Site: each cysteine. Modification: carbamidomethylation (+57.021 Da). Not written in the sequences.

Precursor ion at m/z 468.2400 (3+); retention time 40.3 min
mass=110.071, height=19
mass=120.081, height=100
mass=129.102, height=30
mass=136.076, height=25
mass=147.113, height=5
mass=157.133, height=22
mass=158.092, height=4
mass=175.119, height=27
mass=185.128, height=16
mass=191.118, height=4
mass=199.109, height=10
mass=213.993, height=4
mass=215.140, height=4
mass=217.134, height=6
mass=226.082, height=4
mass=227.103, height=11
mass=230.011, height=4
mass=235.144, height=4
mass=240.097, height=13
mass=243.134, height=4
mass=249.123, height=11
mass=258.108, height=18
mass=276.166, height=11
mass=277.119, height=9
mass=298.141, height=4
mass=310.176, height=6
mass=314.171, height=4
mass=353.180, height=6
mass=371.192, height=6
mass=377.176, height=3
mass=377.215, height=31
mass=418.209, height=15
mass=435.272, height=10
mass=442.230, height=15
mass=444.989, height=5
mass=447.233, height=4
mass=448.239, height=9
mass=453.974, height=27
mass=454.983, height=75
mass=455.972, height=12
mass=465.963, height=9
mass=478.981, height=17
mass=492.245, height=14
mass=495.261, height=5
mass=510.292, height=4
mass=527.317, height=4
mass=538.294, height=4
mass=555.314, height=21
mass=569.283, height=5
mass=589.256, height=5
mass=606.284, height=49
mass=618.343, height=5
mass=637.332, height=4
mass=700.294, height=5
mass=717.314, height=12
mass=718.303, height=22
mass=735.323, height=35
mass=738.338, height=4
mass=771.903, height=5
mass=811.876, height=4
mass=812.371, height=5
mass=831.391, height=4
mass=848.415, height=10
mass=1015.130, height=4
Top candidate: ALEQLLENN[Deamidated]TTR - 0.90
Calculated mass: 1401.7100 Da | Mass error: -8.4 ppm | Intensity explained: 37% | Cleavages seen: 10 of 11 | Source protein: Zinc finger FYVE domain-containing protein 1 (ZFYVE1, Q9HBF4) | Position in protein: 377-388 | Species: Homo sapiens | Precursor neutral mass: 1401.698 Da
Fragment annotation: a2 (157.133); y1-NH3 (158.092); y1 (175.119); b2 (185.128); y2 (276.166); b3 (314.171); internal-LEQ-H2O (353.180); internal-LEQ (371.192); y3 (377.215); b4 (442.230); y4 (492.245); a5 (527.317); b5 (555.314); y5-NH3 (589.256); y5 (606.284); y6-H2O (717.314); y6-NH3 (718.303); y6 (735.323); y7-NH3 (831.391); y7 (848.415)

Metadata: The analysed material came from Homo sapiens. Protein digestion was performed with trypsin. Peptides were fragmented with HCD.